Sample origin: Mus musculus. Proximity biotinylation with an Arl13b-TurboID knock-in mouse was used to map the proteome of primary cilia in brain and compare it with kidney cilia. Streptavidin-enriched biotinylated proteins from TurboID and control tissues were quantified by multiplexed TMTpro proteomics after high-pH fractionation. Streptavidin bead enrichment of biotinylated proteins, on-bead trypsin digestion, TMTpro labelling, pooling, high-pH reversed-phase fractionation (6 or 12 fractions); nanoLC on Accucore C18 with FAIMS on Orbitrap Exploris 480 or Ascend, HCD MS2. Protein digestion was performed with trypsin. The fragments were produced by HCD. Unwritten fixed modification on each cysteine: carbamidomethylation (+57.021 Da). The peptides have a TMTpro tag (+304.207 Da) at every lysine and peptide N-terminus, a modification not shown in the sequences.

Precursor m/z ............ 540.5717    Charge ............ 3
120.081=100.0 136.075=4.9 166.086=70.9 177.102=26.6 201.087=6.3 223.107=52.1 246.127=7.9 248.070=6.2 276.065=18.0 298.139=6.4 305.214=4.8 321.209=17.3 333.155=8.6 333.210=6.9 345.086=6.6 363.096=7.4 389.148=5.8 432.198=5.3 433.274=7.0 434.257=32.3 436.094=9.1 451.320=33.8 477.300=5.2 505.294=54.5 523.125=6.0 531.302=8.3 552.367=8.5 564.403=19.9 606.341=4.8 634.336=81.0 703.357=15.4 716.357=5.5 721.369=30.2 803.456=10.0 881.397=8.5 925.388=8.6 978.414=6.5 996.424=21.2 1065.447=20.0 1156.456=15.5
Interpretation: EAESCDCLQGF
Est. probability: 99%
Modifications: only the fixed ones
Formula: C60[13C]7H103N15[15N]2O25S2
Intensity explained: 75%
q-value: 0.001
Precursor neutral mass: 1618.693 Da
Order not shown by the fragments: L8-Q9
Peaks accounted for: 120.08 immonium F, 634.34 b3, 166.09 y1, 505.29 b2, 223.11 y2, 434.26 b1, 721.37 b4, 996.42 b6, 276.07 CD internal, 1156.46 b7, 703.36 b4-H2O, 436.09 CDC internal, 333.16 y3-H2O, 881.40 b5, 363.10 SCD internal, 345.09 SCD-H2O internal, 978.41 b6-H2O, 201.09 AE internal, 248.07 SC internal, 523.13 SCDC internal, 389.15 DCL internal, 477.30 a2, 305.21 intact tag, 606.34 a3